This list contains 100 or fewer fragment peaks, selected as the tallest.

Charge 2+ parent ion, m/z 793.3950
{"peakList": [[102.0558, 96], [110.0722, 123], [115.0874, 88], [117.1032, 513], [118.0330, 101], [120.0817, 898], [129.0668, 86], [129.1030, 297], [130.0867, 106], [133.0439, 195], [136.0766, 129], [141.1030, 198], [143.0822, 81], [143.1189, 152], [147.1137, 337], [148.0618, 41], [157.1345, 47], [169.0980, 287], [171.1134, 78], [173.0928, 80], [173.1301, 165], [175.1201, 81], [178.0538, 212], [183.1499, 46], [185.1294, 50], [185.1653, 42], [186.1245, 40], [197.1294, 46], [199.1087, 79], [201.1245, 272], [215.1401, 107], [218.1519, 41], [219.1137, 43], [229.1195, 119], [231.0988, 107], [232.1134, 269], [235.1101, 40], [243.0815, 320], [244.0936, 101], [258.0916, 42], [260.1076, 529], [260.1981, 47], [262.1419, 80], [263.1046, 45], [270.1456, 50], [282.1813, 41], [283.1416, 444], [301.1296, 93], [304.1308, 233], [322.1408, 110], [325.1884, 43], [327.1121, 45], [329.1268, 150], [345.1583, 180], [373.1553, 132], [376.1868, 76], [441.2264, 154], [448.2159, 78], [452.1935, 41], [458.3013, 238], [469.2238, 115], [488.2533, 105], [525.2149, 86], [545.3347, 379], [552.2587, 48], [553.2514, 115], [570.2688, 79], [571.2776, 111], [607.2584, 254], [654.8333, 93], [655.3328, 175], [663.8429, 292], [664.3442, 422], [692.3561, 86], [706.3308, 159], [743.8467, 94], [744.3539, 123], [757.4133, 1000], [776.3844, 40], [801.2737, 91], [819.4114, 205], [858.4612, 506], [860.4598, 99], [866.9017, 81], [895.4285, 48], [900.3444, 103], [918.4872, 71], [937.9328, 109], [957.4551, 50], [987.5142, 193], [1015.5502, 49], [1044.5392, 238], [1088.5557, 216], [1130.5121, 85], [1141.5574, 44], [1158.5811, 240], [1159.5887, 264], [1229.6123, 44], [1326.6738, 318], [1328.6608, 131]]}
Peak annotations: 147.1137 is y1 +K, 260.1981 is y2 +I, 458.3013 is y4 +PT, 545.3347 is y5 +S, 757.4133 is y7 +PD, 858.4612 is y8 +T, 1044.5392 is y9 +W, 1158.5811 is y10 +N, 1229.6123 is y11 +A, 1326.6738 is y12 +P, 663.8429 is y12^2+, 260.1076 is b2 +VC[Carbamidomethyl], 129.1030 is y1-H2O, 130.0867 is y1-NH3, 1141.5574 is y10-NH3, 571.2776 is y10-NH3^2+, 654.8333 is y12-H2O^2+, 655.3328 is y12-NH3^2+, 525.2149 is b5-NH3, 232.1134 is a2, 283.1416 is int PAN, 329.1268 is int C[Carbamidomethyl]PA, 469.2238 is int PANW, 570.2688 is int PANWT, 133.0439 is imm C(cam), 664.3442 is y12^2+ iso1, 1159.5887 is y10 iso1
Possible identities: {"VC[Carbamidomethyl]PANWTPDSPTIK": "99%"}
Calculated mass: 1584.7606 Da
Precursor error: +9.3 ppm
Bonds covered: 10 of 13
Organism: Homo sapiens

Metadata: Origin (species): Homo sapiens. The sample: method: Q Exactive, LC-MS/MS. Fragmentation technique: HCD.